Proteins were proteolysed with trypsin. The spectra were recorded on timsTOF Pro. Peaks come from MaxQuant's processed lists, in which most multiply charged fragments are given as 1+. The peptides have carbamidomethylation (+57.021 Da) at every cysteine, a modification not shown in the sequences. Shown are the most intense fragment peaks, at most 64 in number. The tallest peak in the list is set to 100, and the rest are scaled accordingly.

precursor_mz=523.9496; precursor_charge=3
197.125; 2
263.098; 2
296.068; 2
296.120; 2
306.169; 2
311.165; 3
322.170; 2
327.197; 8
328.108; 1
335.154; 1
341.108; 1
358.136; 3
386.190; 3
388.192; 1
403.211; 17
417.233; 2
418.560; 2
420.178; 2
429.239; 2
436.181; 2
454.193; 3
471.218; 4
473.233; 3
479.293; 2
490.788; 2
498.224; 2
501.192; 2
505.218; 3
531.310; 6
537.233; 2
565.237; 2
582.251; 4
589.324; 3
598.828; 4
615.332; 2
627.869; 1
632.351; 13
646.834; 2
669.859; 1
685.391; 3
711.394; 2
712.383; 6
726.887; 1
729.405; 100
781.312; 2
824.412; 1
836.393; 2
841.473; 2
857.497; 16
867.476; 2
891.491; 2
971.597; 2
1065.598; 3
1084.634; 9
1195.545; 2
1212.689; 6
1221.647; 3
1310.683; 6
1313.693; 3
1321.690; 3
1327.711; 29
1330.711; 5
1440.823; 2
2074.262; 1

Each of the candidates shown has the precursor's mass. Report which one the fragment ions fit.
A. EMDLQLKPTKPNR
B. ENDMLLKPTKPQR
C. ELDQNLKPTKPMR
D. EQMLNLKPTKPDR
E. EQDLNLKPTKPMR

C.

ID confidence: almost certain, 99%
Fragment matches:
- y6, 729.41
- y11, 1327.71
- y3, 403.21
- y7, 857.50
- y5, 632.35
- y9, 1084.63
- y6-NH3, 712.38
- y10, 1212.69
- y11-NH3, 1310.68
- y4, 531.31
- b5-H2O, 582.25
- internal LDQN, 471.22
- internal DQN, 358.14
- y3-NH3, 386.19
- y6-H2O, 711.39
- y5-NH3, 615.33
- y12, 1440.82
- b7-NH3, 824.41